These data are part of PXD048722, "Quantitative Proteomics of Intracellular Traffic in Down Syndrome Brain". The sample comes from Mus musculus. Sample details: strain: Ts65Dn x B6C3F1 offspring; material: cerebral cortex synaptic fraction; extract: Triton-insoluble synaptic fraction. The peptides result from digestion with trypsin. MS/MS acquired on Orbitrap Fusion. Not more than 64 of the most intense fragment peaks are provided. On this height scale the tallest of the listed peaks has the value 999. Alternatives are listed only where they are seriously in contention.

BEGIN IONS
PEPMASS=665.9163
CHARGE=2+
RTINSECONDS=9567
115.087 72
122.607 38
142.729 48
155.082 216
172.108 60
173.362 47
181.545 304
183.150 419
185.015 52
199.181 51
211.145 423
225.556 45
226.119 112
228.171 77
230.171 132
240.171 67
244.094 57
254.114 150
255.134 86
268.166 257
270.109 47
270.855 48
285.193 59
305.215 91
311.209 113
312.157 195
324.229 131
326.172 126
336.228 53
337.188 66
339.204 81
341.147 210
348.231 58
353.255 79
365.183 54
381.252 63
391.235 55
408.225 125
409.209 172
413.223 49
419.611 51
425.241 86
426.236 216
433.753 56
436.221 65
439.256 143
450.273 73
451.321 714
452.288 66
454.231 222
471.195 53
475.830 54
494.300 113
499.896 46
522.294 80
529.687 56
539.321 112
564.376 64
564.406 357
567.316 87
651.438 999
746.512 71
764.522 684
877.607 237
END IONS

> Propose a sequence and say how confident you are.
DAGPLLISLK[+304.2071]
Chance of being right: 99%

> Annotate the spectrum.
155.082 -> int. GP | 183.150 -> int. PL-28 | 211.145 -> int. PL | 226.119 -> int. AGP | 244.094 -> b3 | 268.166 -> int. GPL | 305.215 -> whole tag | 324.229 -> int. PLL | 339.204 -> int. AGPL | 341.147 -> b4 | 381.252 -> int. GPLL | 426.236 -> a5 | 436.221 -> b5-18 | 451.321 -> y1 | 454.231 -> b5 | 539.321 -> a6 | 564.376 -> y8-17(2+) | 564.406 -> y2 | 567.316 -> b6 | 651.438 -> y3 | 746.512 -> y4-18 | 764.522 -> y4 | 877.607 -> y5

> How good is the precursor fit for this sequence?
Referenced to the computed m/z of 665.9169, the error is -0.9 ppm.

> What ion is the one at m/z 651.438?
Identity of m/z 651.438: y3 - the last 3 residues (SLK), charge 1+.

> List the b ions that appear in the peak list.
b3, b4, b5 and b6.